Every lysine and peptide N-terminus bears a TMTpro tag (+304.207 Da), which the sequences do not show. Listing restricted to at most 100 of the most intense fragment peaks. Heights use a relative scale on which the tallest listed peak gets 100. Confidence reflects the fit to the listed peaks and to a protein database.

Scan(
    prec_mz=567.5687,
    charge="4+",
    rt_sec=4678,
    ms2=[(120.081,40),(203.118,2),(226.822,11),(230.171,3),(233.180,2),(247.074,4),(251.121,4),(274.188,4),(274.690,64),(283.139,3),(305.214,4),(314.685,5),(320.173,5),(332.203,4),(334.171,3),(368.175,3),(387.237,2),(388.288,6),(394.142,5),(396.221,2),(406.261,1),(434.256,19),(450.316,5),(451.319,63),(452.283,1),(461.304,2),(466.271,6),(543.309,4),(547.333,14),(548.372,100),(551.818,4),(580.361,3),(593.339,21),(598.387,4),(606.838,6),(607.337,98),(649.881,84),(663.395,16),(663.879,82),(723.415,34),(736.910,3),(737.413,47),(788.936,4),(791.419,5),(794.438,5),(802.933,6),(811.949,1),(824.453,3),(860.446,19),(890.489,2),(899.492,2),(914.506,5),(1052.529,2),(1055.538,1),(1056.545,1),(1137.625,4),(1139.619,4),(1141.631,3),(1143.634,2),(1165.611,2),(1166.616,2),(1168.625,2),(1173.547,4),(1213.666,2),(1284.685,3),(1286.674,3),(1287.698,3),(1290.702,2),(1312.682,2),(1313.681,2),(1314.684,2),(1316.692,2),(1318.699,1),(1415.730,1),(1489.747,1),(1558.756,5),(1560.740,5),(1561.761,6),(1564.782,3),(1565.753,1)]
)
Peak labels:
ion	m/z
y1 +K	451.32
y2 +P	548.37
y2^2+	274.69
y3 +D	663.40
y3^2+	332.20
y4 +M	794.44
b1 +E	434.26
b5^2+	466.27
b7^2+ +PG	543.31
b8 +Q	1213.67
b8^2+	607.34
b9^2+ +L	663.88
b10^2+ +F	737.41
b11^2+ +M	802.93
b12^2+ +D	860.45
b5-NH3	914.51
a1	406.26
int. MD	247.07
int. PGQ	283.14
int. FMD	394.14
int. PGQL	396.22
immonium F	120.08
intact tag	305.21
Leading candidate: EIPMRPGQLFMDPK
Match confidence: 99%
PTMs: only the fixed ones | Error: -0.3 ppm | Precursor neutral mass: 2266.246 Da

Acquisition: The peptides come from proteins digested with trypsin. Instrument = Orbitrap Fusion Lumos.